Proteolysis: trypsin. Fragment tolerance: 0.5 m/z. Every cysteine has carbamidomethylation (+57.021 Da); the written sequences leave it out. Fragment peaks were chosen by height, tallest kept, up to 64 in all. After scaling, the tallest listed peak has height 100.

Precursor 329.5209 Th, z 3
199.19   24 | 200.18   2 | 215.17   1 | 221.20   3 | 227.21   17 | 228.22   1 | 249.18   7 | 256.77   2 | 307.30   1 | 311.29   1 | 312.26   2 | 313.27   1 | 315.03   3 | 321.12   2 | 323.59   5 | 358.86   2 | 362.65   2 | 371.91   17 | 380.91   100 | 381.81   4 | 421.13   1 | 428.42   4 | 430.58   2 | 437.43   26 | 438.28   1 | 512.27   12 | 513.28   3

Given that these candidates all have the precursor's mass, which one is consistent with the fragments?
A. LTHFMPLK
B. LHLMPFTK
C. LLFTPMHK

C fits best.

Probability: 0.99
Annotation:
199.19  a2
227.21  b2
323.59  precursor-18^3
371.91  y6-18^2
380.91  y6^2
428.42  y7-18^2
437.43  y7^2
512.27  y4
513.28  y4+i